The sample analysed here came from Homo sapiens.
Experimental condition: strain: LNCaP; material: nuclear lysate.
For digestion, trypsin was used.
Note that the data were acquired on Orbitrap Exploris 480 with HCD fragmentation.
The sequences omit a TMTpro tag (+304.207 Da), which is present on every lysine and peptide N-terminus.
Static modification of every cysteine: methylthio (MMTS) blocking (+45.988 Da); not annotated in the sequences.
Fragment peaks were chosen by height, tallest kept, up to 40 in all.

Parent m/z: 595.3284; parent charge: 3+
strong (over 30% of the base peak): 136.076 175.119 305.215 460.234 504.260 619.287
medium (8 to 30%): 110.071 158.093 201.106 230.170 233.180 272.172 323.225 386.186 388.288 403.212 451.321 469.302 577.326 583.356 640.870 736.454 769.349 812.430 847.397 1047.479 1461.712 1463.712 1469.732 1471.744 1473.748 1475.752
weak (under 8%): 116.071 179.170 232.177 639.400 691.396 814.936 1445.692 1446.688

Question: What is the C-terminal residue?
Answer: It is arginine (R).

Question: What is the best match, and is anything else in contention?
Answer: KAELDDTPMR, near certain, 99%

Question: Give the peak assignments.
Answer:
175.119 → y1
403.212 → y3
504.260 → y4
619.287 → y5
847.397 → y7
1047.479 → y9
469.302 → b3 2+
583.356 → b5 2+
640.870 → b6 2+
691.396 → b7 2+
158.093 → y1-NH3
386.186 → y3-NH3
305.215 → tag ion

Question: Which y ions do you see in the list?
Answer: y1, y3, y4, y5, y7 and y9.

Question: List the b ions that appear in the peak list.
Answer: b3, b5, b6 and b7.

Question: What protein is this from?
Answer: Splicing factor, proline- and glutamine-rich (SFPQ, P23246), residues 349 to 358.

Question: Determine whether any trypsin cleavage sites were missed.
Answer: 1 in total, after K1.